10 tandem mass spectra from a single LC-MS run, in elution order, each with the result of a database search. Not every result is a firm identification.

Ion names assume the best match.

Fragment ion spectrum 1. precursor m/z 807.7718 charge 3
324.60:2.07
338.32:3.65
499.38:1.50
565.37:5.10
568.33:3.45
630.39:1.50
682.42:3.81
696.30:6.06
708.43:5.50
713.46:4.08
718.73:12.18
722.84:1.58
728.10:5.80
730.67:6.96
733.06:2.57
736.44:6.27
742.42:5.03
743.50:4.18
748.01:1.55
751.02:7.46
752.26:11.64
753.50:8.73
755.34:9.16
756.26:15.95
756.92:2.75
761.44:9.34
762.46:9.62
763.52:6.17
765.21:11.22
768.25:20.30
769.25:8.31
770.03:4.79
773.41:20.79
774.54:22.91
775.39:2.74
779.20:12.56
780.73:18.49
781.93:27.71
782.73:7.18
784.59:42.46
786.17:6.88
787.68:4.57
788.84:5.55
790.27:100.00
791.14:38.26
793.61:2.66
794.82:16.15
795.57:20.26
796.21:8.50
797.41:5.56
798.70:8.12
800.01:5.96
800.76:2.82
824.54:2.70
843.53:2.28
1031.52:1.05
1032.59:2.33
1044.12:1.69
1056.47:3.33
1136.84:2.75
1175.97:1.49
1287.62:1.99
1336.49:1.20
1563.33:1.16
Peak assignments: -
What it could be: no confident match

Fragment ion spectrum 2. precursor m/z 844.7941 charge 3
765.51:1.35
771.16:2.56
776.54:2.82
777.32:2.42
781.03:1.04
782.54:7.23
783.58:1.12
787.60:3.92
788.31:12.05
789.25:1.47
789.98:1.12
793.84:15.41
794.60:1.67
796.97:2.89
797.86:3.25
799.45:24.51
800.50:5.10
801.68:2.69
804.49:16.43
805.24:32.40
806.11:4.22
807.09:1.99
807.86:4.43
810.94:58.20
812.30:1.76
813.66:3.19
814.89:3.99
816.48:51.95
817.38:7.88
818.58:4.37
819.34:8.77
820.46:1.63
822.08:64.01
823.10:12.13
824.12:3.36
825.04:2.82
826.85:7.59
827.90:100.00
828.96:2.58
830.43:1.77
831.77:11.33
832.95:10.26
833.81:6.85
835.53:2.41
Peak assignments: -
What it could be: none found

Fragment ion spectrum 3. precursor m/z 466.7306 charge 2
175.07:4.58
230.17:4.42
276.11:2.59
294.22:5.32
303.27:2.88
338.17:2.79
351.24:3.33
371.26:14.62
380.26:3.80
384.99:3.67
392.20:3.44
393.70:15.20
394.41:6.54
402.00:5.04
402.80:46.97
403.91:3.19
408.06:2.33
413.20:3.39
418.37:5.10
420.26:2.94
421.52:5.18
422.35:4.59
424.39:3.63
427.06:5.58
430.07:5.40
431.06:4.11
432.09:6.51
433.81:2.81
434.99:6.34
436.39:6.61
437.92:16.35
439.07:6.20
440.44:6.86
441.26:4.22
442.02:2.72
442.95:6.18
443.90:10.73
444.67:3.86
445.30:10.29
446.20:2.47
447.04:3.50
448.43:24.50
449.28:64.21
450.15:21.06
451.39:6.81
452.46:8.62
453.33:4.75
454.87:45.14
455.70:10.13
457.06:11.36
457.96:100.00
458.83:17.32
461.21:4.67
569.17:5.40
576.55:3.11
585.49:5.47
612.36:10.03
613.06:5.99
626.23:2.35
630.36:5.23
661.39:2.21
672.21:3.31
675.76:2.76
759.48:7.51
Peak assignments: -
What it could be: no confident match

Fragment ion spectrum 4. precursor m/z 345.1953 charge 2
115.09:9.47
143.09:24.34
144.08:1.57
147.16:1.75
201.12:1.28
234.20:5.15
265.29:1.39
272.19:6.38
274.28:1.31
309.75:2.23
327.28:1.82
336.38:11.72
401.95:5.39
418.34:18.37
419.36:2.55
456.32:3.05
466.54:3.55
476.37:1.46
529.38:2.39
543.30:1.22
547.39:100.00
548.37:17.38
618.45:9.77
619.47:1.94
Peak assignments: y1 = 147.16; y2 = 234.20; y4 = 418.34; y5 = 547.39; y6 = 618.45; y6++ = 309.75; b2 = 143.09; b3 = 272.19; b5 = 456.32; b6 = 543.30; y5-H2O = 529.38; a2 = 115.09; precursor-H2O++ = 336.38; y4 isotope = 419.36; y5 isotope = 548.37; y6 isotope = 619.47
What it could be: {"AAEALSK": "90%"}

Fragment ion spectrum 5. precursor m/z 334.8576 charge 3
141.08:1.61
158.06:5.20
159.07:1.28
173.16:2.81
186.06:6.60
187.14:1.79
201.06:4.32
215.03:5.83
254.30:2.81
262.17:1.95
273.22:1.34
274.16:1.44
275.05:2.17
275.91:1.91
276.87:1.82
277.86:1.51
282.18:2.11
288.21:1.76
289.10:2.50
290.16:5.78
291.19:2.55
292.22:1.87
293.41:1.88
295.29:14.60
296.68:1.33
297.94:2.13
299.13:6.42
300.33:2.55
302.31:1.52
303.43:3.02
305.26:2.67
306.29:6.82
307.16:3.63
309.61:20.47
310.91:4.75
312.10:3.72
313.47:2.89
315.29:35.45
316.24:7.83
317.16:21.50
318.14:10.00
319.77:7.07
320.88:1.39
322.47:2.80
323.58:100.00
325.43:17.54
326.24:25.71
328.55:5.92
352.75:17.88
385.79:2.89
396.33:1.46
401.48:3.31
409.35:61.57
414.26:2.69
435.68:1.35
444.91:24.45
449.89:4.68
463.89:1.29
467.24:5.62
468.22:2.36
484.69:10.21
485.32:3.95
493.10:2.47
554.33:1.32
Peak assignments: y5++ = 295.29; y6++ = 352.75; y7++ = 409.35; y8++ = 444.91; b2 = 186.06; b3 = 299.13; b4 = 414.26; a2 = 158.06
What it could be: {"NAIDISNKK": "60%", "something unlisted": "40%"}

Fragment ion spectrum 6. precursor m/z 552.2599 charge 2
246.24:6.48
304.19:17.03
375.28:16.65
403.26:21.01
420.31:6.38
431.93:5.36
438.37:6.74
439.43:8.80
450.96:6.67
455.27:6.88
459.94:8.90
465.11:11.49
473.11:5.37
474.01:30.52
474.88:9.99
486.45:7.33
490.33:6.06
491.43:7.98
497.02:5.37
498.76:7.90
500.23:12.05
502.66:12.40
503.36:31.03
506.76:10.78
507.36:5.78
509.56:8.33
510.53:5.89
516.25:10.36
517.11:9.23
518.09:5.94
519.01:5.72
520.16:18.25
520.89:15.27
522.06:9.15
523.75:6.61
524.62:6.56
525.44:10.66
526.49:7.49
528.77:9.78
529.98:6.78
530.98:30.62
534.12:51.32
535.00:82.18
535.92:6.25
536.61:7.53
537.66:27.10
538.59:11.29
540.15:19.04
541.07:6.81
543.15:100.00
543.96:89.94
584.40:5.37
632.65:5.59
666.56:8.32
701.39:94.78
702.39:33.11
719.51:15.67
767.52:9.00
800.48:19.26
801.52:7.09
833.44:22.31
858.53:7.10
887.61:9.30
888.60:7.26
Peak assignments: y2 = 246.24; y4 = 490.33; y6 = 701.39; y7 = 800.48; b3 = 304.19; b4 = 403.26; b5 = 500.23; b8 = 858.53; a4 = 375.28; precursor-H2O++ = 543.15; y6 isotope = 702.39; y7 isotope = 801.52
What it could be: {"VGM(+15.99)VPNEDAR": "80%", "something unlisted": "20%"}

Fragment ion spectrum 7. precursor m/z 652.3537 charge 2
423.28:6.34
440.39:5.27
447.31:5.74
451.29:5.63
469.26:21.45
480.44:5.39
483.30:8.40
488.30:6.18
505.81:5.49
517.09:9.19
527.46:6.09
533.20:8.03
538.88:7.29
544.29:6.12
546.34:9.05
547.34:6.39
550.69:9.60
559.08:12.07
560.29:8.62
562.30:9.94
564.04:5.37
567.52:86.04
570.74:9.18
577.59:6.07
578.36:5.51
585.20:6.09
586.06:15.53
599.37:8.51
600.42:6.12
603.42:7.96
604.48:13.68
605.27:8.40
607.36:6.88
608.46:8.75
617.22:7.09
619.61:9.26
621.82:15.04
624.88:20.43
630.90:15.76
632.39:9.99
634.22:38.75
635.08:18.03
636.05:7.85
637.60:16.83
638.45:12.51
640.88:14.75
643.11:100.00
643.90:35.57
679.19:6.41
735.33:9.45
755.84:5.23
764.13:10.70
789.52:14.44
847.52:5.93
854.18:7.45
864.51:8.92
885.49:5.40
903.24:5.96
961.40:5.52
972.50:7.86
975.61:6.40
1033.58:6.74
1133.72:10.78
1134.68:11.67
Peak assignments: y4 = 447.31; y7 = 789.52; y8 = 975.61; y8++ = 488.30; y9++ = 517.09; y10 = 1133.72; y10++ = 567.52; b9 = 972.50; precursor-H2O++ = 643.11
What it could be: {"AVTGWQTIDGKK": "95%"}

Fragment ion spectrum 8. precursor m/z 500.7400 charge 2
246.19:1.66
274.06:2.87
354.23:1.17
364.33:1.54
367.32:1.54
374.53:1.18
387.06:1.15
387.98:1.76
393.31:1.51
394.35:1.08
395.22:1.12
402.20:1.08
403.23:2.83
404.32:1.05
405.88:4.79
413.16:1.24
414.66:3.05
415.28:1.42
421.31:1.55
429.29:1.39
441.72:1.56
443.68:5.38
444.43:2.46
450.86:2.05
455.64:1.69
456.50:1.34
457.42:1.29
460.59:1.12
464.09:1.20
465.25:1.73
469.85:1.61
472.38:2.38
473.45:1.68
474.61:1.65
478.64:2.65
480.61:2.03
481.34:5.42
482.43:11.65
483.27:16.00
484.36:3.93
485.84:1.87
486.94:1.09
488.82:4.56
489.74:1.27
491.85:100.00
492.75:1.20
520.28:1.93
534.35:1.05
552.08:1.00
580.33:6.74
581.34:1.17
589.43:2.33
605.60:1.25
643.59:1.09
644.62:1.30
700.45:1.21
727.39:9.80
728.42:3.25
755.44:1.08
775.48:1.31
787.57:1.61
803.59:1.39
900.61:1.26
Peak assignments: y4 = 481.34; y5 = 580.33; y6 = 727.39; y7++ = 414.66; b3 = 274.06; y7-H2O++ = 405.88; b4-H2O = 403.23; precursor-H2O++ = 491.85; b4-H2O isotope = 404.32; y5 isotope = 581.34; y6 isotope = 728.42
What it could be: {"DGTFVNYGK": "80%", "something unlisted": "20%"}

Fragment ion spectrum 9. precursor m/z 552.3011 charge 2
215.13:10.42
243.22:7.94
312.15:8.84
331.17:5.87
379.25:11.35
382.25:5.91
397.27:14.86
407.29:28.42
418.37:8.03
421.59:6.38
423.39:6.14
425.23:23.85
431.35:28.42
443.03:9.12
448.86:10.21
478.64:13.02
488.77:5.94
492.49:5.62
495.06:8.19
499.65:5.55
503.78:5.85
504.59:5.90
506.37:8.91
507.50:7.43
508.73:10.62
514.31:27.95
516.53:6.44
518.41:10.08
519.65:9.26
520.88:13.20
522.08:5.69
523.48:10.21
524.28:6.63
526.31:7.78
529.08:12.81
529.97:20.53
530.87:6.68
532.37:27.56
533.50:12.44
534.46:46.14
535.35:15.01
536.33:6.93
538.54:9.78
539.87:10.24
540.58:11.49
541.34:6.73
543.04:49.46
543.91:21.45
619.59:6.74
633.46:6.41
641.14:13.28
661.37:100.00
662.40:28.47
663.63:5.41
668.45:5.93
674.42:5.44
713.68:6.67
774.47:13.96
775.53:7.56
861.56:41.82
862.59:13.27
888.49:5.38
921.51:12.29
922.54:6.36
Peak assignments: y4 = 418.37; y5 = 532.37; y6 = 661.37; y6++ = 331.17; y7 = 774.47; y8 = 861.56; y8++ = 431.35; b4 = 443.03; y5-H2O = 514.31; b3-H2O = 312.15; b4-H2O = 425.23; b6-H2O = 668.45; a2 = 215.13; precursor-H2O++ = 543.04; y5 isotope = 533.50; y6 isotope = 662.40; y7 isotope = 775.53; y8 isotope = 862.59
What it could be: {"EISIENGTIK": "85%", "something unlisted": "15%"}

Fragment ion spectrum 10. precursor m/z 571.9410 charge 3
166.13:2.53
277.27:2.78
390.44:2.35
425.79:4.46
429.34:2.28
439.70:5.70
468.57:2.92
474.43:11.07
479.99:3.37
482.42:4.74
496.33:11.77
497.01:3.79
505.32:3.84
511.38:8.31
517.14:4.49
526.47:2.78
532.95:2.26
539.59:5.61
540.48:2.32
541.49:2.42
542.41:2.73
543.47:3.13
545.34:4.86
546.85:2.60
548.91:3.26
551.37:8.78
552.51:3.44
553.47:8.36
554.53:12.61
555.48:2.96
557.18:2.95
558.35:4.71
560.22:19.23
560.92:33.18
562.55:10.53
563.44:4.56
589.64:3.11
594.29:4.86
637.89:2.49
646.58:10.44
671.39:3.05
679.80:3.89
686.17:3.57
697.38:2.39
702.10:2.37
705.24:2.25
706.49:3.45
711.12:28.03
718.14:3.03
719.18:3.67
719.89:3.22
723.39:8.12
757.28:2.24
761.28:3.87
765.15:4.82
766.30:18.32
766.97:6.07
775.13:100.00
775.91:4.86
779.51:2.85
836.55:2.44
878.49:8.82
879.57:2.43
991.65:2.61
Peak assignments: -
What it could be: unidentified

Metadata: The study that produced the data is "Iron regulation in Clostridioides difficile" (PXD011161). Organism of origin: Clostridioides difficile 050-P50-2011. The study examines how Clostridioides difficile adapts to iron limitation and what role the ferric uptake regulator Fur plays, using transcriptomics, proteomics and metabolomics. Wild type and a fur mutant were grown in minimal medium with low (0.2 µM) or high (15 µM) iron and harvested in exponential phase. Recorded for this sample: material: cells (cytoplasmic proteome); genotype: wild type; treatment: low iron; dose: 0.2 µM iron; time: exponential growth phase; medium: Clostridium difficile minimal medium (CDMM). Enzymatic digestion was performed using trypsin. These are CID spectra acquired on LTQ Orbitrap Elite. The fragment scans are low resolution (about ±0.5 m/z).